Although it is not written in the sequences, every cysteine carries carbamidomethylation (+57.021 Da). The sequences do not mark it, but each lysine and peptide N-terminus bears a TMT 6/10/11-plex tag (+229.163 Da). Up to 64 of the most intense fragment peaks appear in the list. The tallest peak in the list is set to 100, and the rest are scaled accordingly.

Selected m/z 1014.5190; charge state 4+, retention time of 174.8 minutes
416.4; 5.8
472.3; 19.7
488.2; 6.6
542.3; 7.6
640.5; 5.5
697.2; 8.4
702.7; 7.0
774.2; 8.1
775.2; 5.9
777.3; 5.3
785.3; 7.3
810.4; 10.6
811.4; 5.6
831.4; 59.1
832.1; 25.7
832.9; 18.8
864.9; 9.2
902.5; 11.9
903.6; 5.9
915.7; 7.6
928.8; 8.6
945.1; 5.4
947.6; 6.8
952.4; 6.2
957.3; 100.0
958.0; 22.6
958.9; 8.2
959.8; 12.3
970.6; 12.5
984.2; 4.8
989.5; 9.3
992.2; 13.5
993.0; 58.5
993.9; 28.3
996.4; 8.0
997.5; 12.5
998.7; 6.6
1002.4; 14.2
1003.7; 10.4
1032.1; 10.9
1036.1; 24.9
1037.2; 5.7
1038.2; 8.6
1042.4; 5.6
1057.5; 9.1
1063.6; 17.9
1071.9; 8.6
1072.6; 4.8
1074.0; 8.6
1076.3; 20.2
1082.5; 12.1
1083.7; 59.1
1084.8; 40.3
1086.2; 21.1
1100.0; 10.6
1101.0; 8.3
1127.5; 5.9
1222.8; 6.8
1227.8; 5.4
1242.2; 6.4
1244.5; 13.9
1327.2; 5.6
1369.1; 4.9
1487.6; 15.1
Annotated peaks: 831.4 -> y5+; 416.4 -> y5++; 957.3 -> y15++; 1036.1 -> y17++ +SA; 1100.0 -> y19++ +GA; 472.3 -> b2+ +EI; 640.5 -> b4+ +PA; 810.4 -> b6+ +GI; 970.6 -> b7+ +C; 1083.7 -> b8+ +L; 993.0 -> b17++; 997.5 -> y7-H2O+; 984.2 -> b17-H2O++; 1071.9 -> y18++ or b19++; 811.4 -> b6+ iso1; 1084.8 -> b8+ iso1
Candidates:
1) EIPAGICLPPYEGTEGASAPDFPLAWAALPDQDK (90%)
Modifications: only the fixed ones; Calculated mass: 4054.0440 Da; Matched intensity: 47%; Backbone bonds with an ion: 9 of 33; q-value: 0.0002; Protein match: Nuclear pore complex protein (PAPYR_2969, A0ABQ8UNH9); Taxon: Paratrimastix pyriformis; Measured neutral mass: 4054.047 Da; Residues the ladder does not order: E1-I2, P3-A4, G5-I6, P9-E15, G16-A17, S18-A19, P20-L29, P30-K34

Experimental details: Sample: Paratrimastix pyriformis. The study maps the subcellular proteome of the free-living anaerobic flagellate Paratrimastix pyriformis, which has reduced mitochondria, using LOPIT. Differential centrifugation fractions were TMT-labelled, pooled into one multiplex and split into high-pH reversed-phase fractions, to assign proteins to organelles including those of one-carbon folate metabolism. The proteins underwent trypsin digestion. The mass spectrometer used was Orbitrap Fusion, with CID as the fragmentation method. Fragments were measured at unit resolution, so match them within 0.5 m/z.